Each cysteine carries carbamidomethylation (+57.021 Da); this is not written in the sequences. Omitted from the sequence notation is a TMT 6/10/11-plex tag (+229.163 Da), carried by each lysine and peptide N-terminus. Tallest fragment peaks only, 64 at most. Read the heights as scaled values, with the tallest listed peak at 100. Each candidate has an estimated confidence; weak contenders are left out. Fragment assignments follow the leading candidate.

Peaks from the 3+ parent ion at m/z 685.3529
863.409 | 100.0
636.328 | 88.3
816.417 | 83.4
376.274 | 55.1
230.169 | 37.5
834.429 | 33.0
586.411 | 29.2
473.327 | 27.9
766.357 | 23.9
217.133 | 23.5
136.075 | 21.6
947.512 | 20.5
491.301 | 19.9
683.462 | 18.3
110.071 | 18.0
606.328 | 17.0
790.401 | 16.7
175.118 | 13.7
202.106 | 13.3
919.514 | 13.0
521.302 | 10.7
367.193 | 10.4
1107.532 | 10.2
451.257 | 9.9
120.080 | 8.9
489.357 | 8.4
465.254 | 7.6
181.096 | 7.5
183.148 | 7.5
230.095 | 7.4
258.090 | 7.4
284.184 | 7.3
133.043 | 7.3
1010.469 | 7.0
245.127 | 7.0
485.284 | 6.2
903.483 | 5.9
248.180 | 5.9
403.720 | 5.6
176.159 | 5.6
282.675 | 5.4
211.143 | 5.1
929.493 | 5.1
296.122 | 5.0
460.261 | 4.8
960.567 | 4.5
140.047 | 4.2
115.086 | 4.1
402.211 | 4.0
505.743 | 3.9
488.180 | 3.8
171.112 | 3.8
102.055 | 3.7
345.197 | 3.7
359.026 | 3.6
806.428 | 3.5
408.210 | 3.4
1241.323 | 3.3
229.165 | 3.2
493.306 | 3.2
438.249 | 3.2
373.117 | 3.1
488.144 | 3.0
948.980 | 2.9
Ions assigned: 376.27 -> y1 +K; 491.30 -> y2 +D; 606.33 -> y3 +D; 766.36 -> y4 +C; 863.41 -> y5 +P; 1010.47 -> y6 +F; 505.74 -> y6++; 1107.53 -> y7 +P; 521.30 -> b3 +PGH; 636.33 -> b4 +D; 367.19 -> b5++ +P; 834.43 -> b6 +T; 947.51 -> b7 +L; 816.42 -> b6-H2O; 929.49 -> b7-H2O; 465.25 -> b7-H2O++; 493.31 -> a3; 806.43 -> a6; 919.51 -> a7; 183.15 -> internal-LP-CO; 211.14 -> internal-LP; 217.13 -> internal-PF-CO; 230.10 -> internal-PC-CO; 245.13 -> internal-PF; 258.09 -> internal-PC; 373.12 -> internal-PCD; 488.14 -> internal-PCDD; 110.07 -> immonium H; 120.08 -> immonium F; 133.04 -> immonium C(cam); 230.17 -> intact tag
Possible identities:
* PGHDPTLPFPCDDK	firm
Precursor mass error: +1.2 ppm; Share of listed intensity explained: 71%; Backbone bonds with an ion: 11 of 13; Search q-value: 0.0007; From protein: Laminin subunit gamma-1 (NEMVEDRAFT_v1g119462, A7SIF3); Cleavage: one end was not made by the enzyme; Order not fixed by the main ion series: P1-H3

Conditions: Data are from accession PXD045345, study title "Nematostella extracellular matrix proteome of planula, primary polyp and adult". The sample originates from Nematostella vectensis. Enzymatic digestion was performed using trypsin. Analysis was carried out on Q Exactive.